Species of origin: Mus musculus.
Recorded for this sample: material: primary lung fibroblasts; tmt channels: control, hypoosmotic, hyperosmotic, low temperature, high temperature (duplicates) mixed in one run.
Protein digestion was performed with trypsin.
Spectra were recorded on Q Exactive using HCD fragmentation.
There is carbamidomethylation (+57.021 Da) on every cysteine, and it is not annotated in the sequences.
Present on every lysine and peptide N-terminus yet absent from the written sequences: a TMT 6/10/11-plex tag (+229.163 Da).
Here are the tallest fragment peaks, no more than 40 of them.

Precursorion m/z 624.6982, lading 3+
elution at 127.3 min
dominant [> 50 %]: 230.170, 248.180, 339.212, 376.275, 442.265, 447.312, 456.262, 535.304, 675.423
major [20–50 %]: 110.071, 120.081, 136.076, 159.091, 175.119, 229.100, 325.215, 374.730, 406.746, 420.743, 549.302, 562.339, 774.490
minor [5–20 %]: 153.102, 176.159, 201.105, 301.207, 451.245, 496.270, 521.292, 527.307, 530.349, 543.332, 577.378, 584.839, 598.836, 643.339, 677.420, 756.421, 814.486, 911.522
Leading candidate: EHFLPMLQTVAK
Confidence: very high
Mods: only the fixed ones
Elemental formula: C81[13C]8H144N18[15N]2O21S
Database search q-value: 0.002
Source protein: Myosin light polypeptide 6 (Myl6, Q60605)
Taxon: Mus musculus
Neutral mass: 1871.073 Da
Termini: one end was not made by the enzyme
Residues the ladder does not order: E1-H2, P5-L7, Q8-V10
Assigned peaks: 110.071 = imm. H, 120.081 = imm. F, 230.170 = intact tag, 376.275 = y1, 442.265 = int(LQTV), 447.312 = y2, 496.270 = b2, 549.302 = b7 2+, 643.339 = b3, 756.421 = b4